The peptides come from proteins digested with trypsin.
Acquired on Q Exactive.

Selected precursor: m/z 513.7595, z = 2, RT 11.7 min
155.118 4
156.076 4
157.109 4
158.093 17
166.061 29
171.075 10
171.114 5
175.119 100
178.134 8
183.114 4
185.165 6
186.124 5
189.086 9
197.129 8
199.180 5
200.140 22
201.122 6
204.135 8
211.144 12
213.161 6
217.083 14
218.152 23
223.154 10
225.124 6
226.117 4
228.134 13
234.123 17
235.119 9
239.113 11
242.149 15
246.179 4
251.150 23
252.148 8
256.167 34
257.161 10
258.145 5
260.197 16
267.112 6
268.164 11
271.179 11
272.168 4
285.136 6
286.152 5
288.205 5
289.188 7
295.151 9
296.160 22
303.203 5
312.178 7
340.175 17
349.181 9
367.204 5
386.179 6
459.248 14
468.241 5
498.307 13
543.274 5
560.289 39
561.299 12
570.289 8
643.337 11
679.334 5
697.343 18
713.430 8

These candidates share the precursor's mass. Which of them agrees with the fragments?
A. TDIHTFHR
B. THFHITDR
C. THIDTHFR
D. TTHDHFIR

(A)
The b and y ion matches total 7 for A, 3 for B, 4 for C and 2 for D.

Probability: 0.99
Peak assignments: 175.119 y1, 312.178 y2, 459.248 y3, 560.289 y4, 697.343 y5, 349.181 y5²⁺, 217.083 b2, 157.109 y1-H2O, 158.093 y1-NH3, 295.151 y2-NH3, 543.274 y4-NH3, 679.334 y5-H2O, 340.175 y5-H2O²⁺, 189.086 a2, 386.179 HTF internal